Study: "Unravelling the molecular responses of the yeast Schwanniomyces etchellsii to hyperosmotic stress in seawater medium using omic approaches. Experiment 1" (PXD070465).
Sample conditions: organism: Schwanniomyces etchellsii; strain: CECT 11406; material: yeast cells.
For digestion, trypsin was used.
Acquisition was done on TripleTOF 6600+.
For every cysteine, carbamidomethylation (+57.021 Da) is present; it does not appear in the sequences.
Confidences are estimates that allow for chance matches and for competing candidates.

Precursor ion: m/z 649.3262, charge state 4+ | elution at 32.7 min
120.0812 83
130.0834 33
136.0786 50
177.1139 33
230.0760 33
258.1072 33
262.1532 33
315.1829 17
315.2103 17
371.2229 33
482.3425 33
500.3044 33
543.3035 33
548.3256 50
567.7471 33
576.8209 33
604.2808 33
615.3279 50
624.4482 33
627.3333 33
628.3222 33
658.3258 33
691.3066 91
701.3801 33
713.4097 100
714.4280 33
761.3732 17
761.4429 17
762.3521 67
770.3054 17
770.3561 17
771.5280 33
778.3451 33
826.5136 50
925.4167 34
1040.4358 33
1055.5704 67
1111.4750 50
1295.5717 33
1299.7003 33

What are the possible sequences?
SDIKVVAINDPFIAADYASYM(+15.99)FK
Est. probability: 0.99
Runners-up: none found

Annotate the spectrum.
y4 604.2808, y5 691.3066, y6 762.3521, y7 925.4167, y8 1040.4358, y9 1111.4750, y13++ 770.3561, b5 543.3035, b7 713.4097, b8 826.5136, b10 1055.5704, b11++ 576.8209, b12 1299.7003, int(ND) 230.0760, int(AAD) 258.1072, F immonium 120.0812, Y immonium 136.0786

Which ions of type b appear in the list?
b5, b7, b8, b10, b11 and b12.

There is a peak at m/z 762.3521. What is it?
The ion y6 gives the peak at m/z 762.3521; it corresponds to the last 6 residues (ASYMFK), charge 1+.

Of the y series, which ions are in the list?
y4, y5, y6, y7, y8, y9 and y13.